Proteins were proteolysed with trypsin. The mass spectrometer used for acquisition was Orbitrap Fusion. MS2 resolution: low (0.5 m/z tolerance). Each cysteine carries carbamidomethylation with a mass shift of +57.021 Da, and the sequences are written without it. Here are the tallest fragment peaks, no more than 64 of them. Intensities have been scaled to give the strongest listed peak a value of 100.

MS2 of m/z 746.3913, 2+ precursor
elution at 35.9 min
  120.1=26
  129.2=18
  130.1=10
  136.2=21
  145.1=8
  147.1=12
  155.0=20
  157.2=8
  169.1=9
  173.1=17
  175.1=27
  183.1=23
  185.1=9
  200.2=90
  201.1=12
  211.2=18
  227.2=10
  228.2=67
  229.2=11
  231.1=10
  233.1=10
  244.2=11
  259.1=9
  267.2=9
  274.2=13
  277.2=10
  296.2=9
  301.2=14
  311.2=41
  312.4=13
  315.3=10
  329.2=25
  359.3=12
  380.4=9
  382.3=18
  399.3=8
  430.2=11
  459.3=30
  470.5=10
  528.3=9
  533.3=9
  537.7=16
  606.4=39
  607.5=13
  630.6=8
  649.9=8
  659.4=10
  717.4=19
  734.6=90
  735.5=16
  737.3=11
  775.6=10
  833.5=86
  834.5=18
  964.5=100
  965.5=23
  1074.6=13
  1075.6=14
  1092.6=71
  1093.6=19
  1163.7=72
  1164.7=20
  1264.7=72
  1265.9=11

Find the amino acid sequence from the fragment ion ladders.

A precursor at m/z 746.3913 with charge 2+ means a neutral mass of 1490.768 Da.

Stepping through the y ions from the C-terminus, beginning from water plus a proton (19.018):
y1 175.1: +156.1 = R
y2 274.2: +99.1 = V
y4 459.3: +185.1 = a gap that could be A + N, or G + K/Q
y5 606.4: +147.1 = F
y6 734.6: +128.2 = K/Q
y7 833.5: +98.9 = V
y8 964.5: +131.0 = M
y9 1092.6: +128.1 = K/Q
y10 1163.7: +71.1 = A
y11 1264.7: +101.0 = T
Subtract the last y ion from the whole peptide (MH+): 227.1 = a gap that could be A + R, or K/Q + V, or L/I + N

Stepping through the b ions from the N-terminus, beginning from a proton (1.007):
b2 228.2: +227.2 = a gap that could be A + R, or K/Q + V, or L/I + N
b3 329.2: +101.0 = T
b5 528.3: +199.1 = a gap that could be A + K/Q
b6 659.4: +131.1 = M

Sequence with mass gaps: (227.2 Da)TA(K/Q)MV(K/Q)F(185.1 Da)VR.

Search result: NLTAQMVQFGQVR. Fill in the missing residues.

227.2: NL, 227.127 by calculation
185.1: GQ, 185.080 by calculation
Total: 1490.766 Da calculated, 1490.768 Da from the precursor.

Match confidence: confident, 99%
Peak labels:
| m/z | ion |
|---|---|
| 964.5 | y8 |
| 734.6 | y6 |
| 200.2 | a2 |
| 833.5 | y7 |
| 1264.7 | y11 |
| 1163.7 | y10 |
| 1092.6 | y9 |
| 228.2 | b2 |
| 311.2 | b3-H2O |
| 606.4 | y5 |
| 459.3 | y4 |
| 175.1 | y1 |
| 120.1 | F immonium |
| 329.2 | b3 |
| 965.5 | y8 M+1 |
| 1164.7 | y10 M+1 |
| 1093.6 | y9 M+1 |
| 717.4 | y6-NH3 |
| 834.5 | y7 M+1 |
| 382.3 | b4-H2O |
| 211.2 | b2-NH3 |
| 735.5 | y6 M+1 |
| 1075.6 | y9-NH3 |
| 301.2 | a3 |
| 607.5 | y5 M+1 |
| 274.2 | y2 |
| 1265.9 | y11 M+1 |
| 659.4 | b6 |
| 528.3 | b5 |
| 157.2 | y1-H2O |